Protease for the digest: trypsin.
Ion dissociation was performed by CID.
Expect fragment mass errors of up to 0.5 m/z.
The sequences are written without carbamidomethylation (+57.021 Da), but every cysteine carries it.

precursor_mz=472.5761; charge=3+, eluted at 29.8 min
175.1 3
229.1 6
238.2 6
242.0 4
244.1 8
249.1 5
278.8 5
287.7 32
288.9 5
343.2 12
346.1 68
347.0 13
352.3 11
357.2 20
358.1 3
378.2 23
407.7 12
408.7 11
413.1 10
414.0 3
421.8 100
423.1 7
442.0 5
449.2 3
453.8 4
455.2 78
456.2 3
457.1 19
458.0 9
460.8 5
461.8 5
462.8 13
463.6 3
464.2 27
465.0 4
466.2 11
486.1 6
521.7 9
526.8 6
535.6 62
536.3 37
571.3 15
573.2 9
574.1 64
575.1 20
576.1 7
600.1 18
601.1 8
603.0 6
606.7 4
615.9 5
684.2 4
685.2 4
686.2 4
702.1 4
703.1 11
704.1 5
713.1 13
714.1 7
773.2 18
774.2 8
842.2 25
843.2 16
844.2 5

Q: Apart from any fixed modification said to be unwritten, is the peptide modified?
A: No, none to report.

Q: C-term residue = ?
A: Arginine, written R.

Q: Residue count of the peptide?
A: Residue count: 12.

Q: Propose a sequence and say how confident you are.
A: KEDINIEVEGNR, secure, 99%

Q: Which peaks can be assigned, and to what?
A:
y5++: 287.7
y3: 346.1
y6++: 352.3
b6++: 357.2
b7++: 421.8
b4: 486.1
b9++: 535.6
y5: 574.1
y5 M+1: 575.1
b5: 600.1
b5 M+1: 601.1
y6: 703.1
y6 M+1: 704.1
b6: 713.1
b6 M+1: 714.1
b7: 842.2
b7 M+1: 843.2

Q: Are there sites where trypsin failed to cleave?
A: n = 1; after K1.